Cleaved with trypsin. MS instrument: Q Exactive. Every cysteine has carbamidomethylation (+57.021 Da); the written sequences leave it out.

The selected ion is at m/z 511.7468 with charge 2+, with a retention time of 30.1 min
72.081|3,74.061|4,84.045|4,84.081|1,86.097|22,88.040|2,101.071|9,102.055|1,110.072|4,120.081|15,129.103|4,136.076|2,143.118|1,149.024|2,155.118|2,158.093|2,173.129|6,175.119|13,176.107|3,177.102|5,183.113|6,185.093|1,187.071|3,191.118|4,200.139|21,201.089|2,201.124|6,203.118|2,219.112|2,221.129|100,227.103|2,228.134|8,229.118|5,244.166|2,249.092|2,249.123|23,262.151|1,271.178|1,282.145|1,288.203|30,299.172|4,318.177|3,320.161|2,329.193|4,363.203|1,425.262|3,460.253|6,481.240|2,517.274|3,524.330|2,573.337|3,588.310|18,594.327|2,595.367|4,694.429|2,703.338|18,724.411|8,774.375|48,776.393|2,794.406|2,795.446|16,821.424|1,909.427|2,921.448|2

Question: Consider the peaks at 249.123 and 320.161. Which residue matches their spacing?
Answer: They sit 71.038 apart, and that matches alanine (A) (residue mass 71.037).

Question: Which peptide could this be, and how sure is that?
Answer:
- TFADANDLR (99%)

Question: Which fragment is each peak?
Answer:
* 221.129 = a2
* 774.375 = y7
* 288.203 = y2
* 249.123 = b2
* 86.097 = imm L/I
* 703.338 = y6
* 588.310 = y5
* 120.081 = imm F
* 175.119 = y1
* 74.061 = a1
* 191.118 = internal FA-28
* 517.274 = y4
* 187.071 = internal AD
* 219.112 = internal FA
* 158.093 = y1-17
* 88.040 = imm D
* 320.161 = b3
* 921.448 = y8
* 271.178 = y2-17
Probably mixed in: LDAELYGNK, charge 2, m/z 511.76; its peaks: b2 229.118, y3 318.177, y4 481.240, y5 594.327, y7 794.406, y8 909.427